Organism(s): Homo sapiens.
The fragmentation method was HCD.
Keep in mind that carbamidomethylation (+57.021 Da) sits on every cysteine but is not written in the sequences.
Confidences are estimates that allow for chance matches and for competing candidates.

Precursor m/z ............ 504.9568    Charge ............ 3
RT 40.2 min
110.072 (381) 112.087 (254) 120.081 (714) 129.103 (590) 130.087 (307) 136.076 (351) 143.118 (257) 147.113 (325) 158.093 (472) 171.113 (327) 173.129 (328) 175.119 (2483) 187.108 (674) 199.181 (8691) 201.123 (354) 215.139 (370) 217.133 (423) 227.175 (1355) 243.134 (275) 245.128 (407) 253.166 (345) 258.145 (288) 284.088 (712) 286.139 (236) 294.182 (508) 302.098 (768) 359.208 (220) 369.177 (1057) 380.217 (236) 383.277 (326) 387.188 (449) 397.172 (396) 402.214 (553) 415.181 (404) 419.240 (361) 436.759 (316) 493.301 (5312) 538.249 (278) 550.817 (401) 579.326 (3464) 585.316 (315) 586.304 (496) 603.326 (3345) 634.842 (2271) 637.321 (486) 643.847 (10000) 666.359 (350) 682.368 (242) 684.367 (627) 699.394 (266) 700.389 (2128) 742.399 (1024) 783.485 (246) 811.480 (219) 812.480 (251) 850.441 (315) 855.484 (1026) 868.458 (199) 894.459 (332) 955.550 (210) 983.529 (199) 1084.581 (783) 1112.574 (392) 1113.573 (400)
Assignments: {"y1": 175.119, "y3": 419.240, "y5": 603.326, "y6^2": 380.217, "y7^2": 436.759, "y8^2": 493.301, "y9^2": 550.817, "y10^2": 579.326, "y11^2": 643.847, "y12^2": 700.389, "b2": 227.175, "y1-17": 158.093, "y3-17": 402.214, "y4-17^2": 245.128, "y5-18": 585.316, "y5-17": 586.304, "y6-17": 742.399, "y7-17": 855.484, "y11-18^2": 634.842, "a2": 199.181, "int. IE-28": 215.139, "int. IE": 243.134, "int. EGD-18": 284.088, "int. GDI": 286.139, "int. EGD": 302.098, "int. IIR": 383.277, "int. IEGD": 415.181, "immonium R-17": 112.087, "immonium F": 120.081}
Proposed sequence: LIEGDIIRPSPFR, 99%
Formula: C69H113N19O19
Theoretical neutral mass: 1511.8460 Da
Measured neutral mass: 1511.849 Da
Order not shown by the fragments: P9-S10, P11-F12